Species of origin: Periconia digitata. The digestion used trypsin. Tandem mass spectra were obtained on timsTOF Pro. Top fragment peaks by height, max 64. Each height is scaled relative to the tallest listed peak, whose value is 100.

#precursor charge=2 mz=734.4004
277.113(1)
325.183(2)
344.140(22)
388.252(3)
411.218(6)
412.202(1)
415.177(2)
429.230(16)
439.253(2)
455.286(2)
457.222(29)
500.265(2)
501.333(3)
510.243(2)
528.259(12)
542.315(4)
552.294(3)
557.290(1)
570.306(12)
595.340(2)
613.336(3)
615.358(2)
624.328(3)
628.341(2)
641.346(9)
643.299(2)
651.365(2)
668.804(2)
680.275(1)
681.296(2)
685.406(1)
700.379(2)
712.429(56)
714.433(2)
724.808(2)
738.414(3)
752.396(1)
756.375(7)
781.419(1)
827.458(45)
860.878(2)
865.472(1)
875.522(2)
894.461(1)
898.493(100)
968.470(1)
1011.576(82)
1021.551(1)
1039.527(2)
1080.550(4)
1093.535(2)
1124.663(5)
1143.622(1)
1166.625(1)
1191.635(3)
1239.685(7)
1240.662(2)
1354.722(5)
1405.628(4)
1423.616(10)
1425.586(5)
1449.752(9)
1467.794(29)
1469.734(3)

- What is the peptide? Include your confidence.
  IDDILADPNLLQK, 99%

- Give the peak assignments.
  y8 (898.493), y9 (1011.576), y6 (712.429), y7 (827.458), b4 (457.222), precursor (1467.794), b3 (344.140), a4 (429.230), b5 (570.306), b6 (641.346), y11 (1239.685), b7 (756.375), y10 (1124.663), y12 (1354.722), a5 (542.315), b10 (1080.550), y3 (388.252), b5-H2O (552.294), y4 (501.333), internal-PNL (325.183)

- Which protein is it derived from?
  Uncharacterized protein (PDIGIT_LOCUS14727, A0A9W4UT20), residues 408 to 420.

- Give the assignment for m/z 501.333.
  mz=501.333; ion=y4; description=the last 4 residues (LLQK), charge 1+

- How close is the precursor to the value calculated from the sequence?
  Calc. m/z 734.4063, error -8.0 ppm.